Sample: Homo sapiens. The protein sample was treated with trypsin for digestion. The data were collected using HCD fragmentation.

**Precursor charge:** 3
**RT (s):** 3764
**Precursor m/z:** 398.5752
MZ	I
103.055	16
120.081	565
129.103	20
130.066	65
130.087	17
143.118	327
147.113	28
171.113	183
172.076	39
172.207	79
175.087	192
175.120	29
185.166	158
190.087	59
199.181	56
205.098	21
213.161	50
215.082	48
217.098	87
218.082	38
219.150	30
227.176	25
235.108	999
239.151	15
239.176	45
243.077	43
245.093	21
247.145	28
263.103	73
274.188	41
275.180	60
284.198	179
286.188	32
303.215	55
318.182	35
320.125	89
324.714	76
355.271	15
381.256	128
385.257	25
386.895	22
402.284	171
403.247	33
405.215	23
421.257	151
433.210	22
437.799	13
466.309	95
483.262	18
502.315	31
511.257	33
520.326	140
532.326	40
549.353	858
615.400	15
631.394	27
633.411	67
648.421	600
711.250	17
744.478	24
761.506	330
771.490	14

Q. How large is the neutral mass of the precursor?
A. Evaluating 3 × (m/z − 1.00728) gives 1192.704 Da.

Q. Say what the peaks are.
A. 147.113 [y1+ +K]; 303.215 [y2+ +R]; 402.284 [y3+ +V]; 549.353 [y4+ +F]; 275.180 [y4++]; 648.421 [y5+ +V]; 324.714 [y5++]; 761.506 [y6+ +L]; 381.256 [y6++]; 437.799 [y7++ +L]; 466.309 [y8++ +G]; 263.103 [b2+ +DF]; 320.125 [b3+ +G]; 433.210 [b4+ +L]; 129.103 [y1-H2O+]; 130.087 [y1-NH3+]; 286.188 [y2-NH3+]; 385.257 [y3-NH3+]; 532.326 [y4-NH3+]; 631.394 [y5-NH3+]; 744.478 [y6-NH3+]; 245.093 [b2-H2O+]; 235.108 [a2+]; 405.215 [a4+]; 143.118 [int GL-CO]; 171.113 [int GL]; 185.166 [int LV-CO]; 199.181 [int LL-CO]; 205.098 [int FG]; 213.161 [int LV]; 219.150 [int VF-CO]; 227.176 [int LL]; 247.145 [int VF]; 284.198 [int GLL]; 318.182 [int FGL]; 403.247 [int FVR]; 502.315 [int VFVR]; 120.081 [imm. F]

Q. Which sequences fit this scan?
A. DFGLLVFVRK, firm, 99%

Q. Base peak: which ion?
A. What appears at m/z 235.108 is a2+, namely the first 2 residues (DF), charge 1+, minus CO.

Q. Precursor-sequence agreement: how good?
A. theoretical_mz=398.5729; error=+5.8 ppm.